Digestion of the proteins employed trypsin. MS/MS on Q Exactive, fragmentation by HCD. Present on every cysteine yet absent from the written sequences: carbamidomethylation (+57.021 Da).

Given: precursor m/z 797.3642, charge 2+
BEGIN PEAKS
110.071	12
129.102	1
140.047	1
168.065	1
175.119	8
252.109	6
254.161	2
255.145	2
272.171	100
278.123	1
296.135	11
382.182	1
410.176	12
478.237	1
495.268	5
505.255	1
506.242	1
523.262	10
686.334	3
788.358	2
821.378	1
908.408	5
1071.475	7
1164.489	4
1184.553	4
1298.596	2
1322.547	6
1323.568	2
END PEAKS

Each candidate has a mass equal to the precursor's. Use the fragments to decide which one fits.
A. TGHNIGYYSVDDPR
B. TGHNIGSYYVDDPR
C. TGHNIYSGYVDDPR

Candidate C: TGHNIYSGYVDDPR.

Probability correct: 0.90
Ions assigned: 110.071 is immonium H; 175.119 is y1; 252.109 is int. HN; 254.161 is y2-H2O; 255.145 is y2-NH3; 272.171 is y2; 278.123 is b3-H2O; 296.135 is b3; 382.182 is a4; 410.176 is b4; 495.268 is a5; 505.255 is b5-H2O; 506.242 is b5-NH3; 523.262 is b5; 686.334 is b6; 788.358 is precursor-H2O 2+; 821.378 is y7; 908.408 is y8; 1071.475 is y9; 1184.553 is y10; 1298.596 is y11; 1322.547 is b12